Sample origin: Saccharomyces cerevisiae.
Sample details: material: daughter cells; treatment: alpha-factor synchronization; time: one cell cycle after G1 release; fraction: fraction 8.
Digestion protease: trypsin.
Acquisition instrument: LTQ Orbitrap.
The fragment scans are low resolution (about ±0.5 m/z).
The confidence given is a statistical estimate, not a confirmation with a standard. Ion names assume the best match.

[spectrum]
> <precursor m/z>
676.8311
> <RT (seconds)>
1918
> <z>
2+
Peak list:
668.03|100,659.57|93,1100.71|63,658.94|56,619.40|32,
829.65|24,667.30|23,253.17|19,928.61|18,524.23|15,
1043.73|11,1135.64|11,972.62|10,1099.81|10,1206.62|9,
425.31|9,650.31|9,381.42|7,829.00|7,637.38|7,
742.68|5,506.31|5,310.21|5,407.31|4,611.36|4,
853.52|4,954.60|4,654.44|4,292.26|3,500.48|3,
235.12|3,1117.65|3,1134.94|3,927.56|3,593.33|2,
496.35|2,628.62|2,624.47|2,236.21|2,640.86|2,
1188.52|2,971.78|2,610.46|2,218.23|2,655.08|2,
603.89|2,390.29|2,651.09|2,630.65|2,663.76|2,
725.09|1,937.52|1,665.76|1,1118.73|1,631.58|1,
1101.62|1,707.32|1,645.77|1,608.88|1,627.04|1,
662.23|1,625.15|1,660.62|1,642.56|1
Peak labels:
235.12,b2-H2O
253.17,b2
292.26,b3-H2O
310.21,b3
407.31,b4-H2O
425.31,b4
496.35,a5
500.48,y4
506.31,b5-H2O
524.23,b5
593.33,b6-H2O
619.40,y11++
628.62,y5
668.03,precursor-H2O++
742.68,y6
829.65,y7
853.52,b8
928.61,y8
1043.73,y9
1100.71,y10
1101.62,y10 isotope
Assignment: DHGDVSNQLYAK[Label:13C(6)]
Assignment confidence: confident
Molecular formula: C51[13C]6H87N17O21; Calculated monoisotopic mass: 1351.6464 Da; Precursor error: +0.9 ppm; Share of listed intensity explained: 52%; Bonds covered: 8 of 11; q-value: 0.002; Protein match: V-type proton ATPase subunit B (VMA2, P16140); Residues: 395-406; Protein's organism: Saccharomyces cerevisiae; Order taken from the database: L9-K12